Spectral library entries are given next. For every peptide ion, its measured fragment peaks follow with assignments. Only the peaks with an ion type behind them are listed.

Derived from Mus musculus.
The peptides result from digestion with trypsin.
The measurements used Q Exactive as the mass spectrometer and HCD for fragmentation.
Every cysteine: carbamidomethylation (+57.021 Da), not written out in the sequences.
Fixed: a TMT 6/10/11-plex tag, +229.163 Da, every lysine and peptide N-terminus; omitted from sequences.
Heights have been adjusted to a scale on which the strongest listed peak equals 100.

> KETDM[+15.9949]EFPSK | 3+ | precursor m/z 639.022
    120.0811=8 [imm. F]
    230.1705=91 [cleaved tag]
    294.2180=8 [b1++]
    376.2774=49 [y1+]
    463.3089=25 [y2+]
    466.7776=100 [b4++]
    560.3627=65 [y3+]
    617.6856=24 [precursor-CH4SO+++]
    618.0194=30 [precursor-CH4SO+++ isotope]
    707.4308=11 [y4+]
    919.5075=10 [y6-CH4SO+]
    932.5496=12 [b4+]
Confidence in the match: confident

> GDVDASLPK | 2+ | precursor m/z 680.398
    230.1704=69 [cleaved tag]
    259.1964=2 [a1+]
    287.1919=6 [b1+]
    376.2760=18 [y1+]
    402.2190=47 [b2+]
    473.3289=100 [y2+]
    501.2869=8 [b3+]
    586.4126=5 [y3+]
    616.3143=58 [b4+]
    659.3563=2 [a5+]
    671.3922=4 [precursor-H2O++]
    673.4456=5 [y4+]
    687.3507=13 [b5+]
    744.4819=15 [y5+]
    746.3872=6 [a6+]
    756.3728=11 [b6-H2O+]
    774.3834=27 [b6+]
    859.4675=9 [a7+]
    869.4570=12 [b7-H2O+]
    887.4672=13 [b7+]
    958.5793=2 [y7+]
Confidence in the match: confident